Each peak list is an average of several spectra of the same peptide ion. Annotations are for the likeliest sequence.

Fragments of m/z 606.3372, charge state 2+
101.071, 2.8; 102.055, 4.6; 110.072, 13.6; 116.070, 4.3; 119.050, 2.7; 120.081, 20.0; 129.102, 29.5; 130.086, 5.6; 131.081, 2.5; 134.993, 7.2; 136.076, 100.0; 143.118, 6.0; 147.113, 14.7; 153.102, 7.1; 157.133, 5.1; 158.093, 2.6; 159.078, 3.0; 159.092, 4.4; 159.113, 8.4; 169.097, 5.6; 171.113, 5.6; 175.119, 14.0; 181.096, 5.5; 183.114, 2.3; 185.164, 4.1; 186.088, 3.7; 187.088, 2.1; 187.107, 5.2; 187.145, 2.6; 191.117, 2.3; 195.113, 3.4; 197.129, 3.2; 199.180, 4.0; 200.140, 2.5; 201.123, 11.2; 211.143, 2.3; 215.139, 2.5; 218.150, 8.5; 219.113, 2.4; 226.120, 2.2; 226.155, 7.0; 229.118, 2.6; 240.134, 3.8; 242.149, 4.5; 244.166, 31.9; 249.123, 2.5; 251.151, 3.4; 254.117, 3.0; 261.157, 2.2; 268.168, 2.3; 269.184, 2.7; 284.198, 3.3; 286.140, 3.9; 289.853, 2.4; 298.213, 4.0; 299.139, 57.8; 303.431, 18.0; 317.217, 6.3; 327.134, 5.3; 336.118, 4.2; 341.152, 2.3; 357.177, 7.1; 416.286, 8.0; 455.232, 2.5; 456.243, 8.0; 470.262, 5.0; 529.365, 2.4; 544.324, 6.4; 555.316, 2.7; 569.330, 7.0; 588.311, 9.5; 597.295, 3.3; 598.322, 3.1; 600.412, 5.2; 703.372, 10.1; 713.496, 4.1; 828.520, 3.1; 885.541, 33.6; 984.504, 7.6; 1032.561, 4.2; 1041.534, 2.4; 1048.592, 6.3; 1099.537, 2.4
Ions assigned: y1 at 147.11; y2 at 218.15; y3 at 317.22; y4 at 416.29; y5 at 529.37; y6 at 600.41; y7 at 713.50; y8 at 828.52; y9 at 885.54; y10 at 1048.59; b2 at 327.13; y1-H2O at 129.10; y1-NH3 at 130.09; y2-H2O at 200.14; y2-NH3 at 201.12; a2 at 299.14; internal VA-CO at 143.12; internal VA at 171.11; internal DL at 229.12; internal AIV at 284.20; internal GDL at 286.14; internal LAI at 298.21; internal YGD at 336.12; internal GDLA at 357.18; imm. Y at 136.08
Rank 1: YYGDLAIVVAK (secure)
Theoretical neutral mass: 1210.6598 Da | Bond coverage: 10 of 10

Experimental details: The specimen is from Escherichia coli. Which fragmentation method? HCD.